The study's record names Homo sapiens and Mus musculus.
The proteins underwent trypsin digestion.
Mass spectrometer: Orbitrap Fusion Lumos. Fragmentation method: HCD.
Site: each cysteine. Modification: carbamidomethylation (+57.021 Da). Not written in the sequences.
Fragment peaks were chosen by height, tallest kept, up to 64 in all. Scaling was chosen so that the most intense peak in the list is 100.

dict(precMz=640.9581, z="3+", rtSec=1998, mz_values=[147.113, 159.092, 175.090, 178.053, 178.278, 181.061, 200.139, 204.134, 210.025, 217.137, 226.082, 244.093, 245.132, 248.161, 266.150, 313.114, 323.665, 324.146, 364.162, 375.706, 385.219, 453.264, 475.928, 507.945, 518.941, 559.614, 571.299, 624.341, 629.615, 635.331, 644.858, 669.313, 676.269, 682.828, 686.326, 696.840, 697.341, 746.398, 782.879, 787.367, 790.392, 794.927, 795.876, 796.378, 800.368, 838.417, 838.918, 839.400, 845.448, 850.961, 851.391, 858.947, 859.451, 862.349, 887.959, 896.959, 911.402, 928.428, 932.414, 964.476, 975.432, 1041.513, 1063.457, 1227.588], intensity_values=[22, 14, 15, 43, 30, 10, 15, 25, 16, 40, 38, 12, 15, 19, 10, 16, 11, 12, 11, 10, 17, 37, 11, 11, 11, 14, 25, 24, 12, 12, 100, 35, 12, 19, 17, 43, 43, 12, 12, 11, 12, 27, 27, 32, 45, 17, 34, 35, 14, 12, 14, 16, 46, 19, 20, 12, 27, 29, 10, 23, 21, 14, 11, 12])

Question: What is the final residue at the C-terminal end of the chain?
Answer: K, that is, lysine.

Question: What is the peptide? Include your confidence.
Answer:
1. ENSPEHWLQNDWHTK	0.99

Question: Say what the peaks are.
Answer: 800.368 = y_6, 226.082 = b_2-H2O, 839.400 = y_13(2+), 796.378 = y_12(2+) isotope, 928.428 = y_7, 795.876 = y_12(2+), 911.402 = y_7-NH3, 571.299 = y_4, 147.113 = y_1, 975.432 = b_8-H2O, 248.161 = y_2, 862.349 = b_7-H2O, 682.828 = y_10(2+), 686.326 = y_5, 385.219 = y_3, 313.114 = b_3-H2O, 1041.513 = y_8, 159.092 = immonium W, 676.269 = b_6-H2O, 244.093 = b_2, 1227.588 = y_9, 787.367 = y_12-NH3(2+), 364.162 = int(PEH)

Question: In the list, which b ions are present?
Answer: b2.

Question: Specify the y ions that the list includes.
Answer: y1, y2, y3, y4, y5, y6, y7, y8, y9, y10, y12 and y13.

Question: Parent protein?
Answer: Mediator of RNA polymerase II transcription subunit 23 (MED23, Q9ULK4, Homo sapiens), residues 906 to 920.